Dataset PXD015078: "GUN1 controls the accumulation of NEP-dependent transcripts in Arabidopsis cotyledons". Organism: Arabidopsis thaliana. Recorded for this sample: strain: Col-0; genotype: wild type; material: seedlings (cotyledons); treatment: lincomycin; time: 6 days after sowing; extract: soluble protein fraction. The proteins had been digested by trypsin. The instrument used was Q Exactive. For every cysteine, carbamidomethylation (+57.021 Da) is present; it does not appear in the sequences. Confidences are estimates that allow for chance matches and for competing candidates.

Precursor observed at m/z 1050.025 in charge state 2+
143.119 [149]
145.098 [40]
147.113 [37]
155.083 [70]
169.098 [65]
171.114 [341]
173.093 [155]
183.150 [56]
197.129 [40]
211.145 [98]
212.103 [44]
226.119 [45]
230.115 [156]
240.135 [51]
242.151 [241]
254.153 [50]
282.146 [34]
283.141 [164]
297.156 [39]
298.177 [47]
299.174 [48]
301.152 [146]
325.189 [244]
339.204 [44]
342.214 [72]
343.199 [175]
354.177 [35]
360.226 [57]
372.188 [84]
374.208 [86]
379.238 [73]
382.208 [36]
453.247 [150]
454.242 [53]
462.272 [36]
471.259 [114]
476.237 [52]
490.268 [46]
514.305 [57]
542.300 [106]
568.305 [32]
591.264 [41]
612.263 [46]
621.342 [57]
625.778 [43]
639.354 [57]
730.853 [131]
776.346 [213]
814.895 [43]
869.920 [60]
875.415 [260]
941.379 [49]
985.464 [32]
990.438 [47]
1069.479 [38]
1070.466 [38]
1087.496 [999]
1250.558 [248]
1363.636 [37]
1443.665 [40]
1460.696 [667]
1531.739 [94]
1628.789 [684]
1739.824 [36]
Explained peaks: y1 +K = 147.113 | y4 +EAE = 476.237 | y5 +D = 591.264 | y7 +GQ = 776.346 | y8 +V = 875.415 | y9 +D = 990.438 | y10 +P = 1087.496 | y11 +Y = 1250.558 | y11++ = 625.778 | y12 +L = 1363.636 | y13 +P = 1460.696 | y13++ = 730.853 | y14 +A = 1531.739 | y15 +P = 1628.789 | y15++ = 814.895 | b2 +AV = 171.114 | b3 +A = 242.151 | b4 +T = 343.199 | b5 +Q = 471.259 | b6 +P = 568.305 | b7 +A = 639.354 | y10-H2O = 1069.479 | y10-NH3 = 1070.466 | y13-NH3 = 1443.665 | y16-NH3 = 1739.824 | y16-H2O++ = 869.920 | b4-H2O = 325.189 | b5-H2O = 453.247 | b7-H2O = 621.342 | a2 = 143.119 | int(AT-CO) = 145.098 | int(AT-H2O) = 155.083 | int(PA) = 169.098 | int(AT) = 173.093 | int(PL-CO) = 183.150 | int(PL) = 211.145 | int(TQ-H2O) = 212.103 | int(QP) = 226.119 | int(TQ) = 230.115 | int(ATQ-H2O) = 283.141 | int(QPA) = 297.156 | int(ATQ) = 301.152 | int(PLY) = 374.208 | int(PAPL) = 379.238 | int(PAPLY) = 542.300 | int(PDVGQD) = 612.263
ID: AVATQPAPLYPDVGQDEAEK (99%)
Molecular formula: C92H143N23O33
Theoretical neutral mass: 2098.0219 Da
Bonds covered: 15 of 19
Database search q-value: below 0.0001
Precursor neutral mass: 2098.035 Da
Order not fixed by the main ion series: A1-V2, G14-Q15, E17-E19